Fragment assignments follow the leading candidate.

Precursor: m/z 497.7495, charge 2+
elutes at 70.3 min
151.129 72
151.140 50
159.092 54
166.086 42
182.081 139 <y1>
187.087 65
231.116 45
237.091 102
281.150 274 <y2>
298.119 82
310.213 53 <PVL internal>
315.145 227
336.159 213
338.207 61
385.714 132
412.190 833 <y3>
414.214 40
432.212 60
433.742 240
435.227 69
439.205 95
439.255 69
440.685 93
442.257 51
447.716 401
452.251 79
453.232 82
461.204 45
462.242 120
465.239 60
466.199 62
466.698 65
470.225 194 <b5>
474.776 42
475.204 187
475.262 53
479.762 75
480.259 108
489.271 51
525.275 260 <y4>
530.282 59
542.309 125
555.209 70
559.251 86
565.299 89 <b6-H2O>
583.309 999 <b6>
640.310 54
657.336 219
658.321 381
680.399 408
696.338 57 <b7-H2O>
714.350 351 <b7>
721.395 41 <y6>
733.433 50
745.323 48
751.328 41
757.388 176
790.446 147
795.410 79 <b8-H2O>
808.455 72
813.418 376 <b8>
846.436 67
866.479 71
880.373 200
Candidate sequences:
1. ADSPVLMVY, probability 99%
Modified residues: none; Calculated monoisotopic mass: 993.4841 Da; Backbone bonds with an ion: 5 of 8; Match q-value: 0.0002; Protein match: Heterogeneous nuclear ribonucleoprotein L (HNRNPL, P14866); Residues: 379-387; Precursor neutral mass: 993.484 Da

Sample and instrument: The sample material stems from Homo sapiens. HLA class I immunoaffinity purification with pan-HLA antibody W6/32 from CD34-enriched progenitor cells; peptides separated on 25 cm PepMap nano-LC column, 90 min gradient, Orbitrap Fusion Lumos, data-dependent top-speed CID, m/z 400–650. Experimental condition: material: CD34-enriched hematopoietic progenitor cells from mobilized blood; clinical group: benign (no hematological malignancy); extract: HLA class I peptides (W6/32 immunoaffinity); method: nano-LC-MS/MS, Orbitrap Fusion Lumos, CID, positive. Enzyme: none (no digestion step). Method used for fragmentation: CID.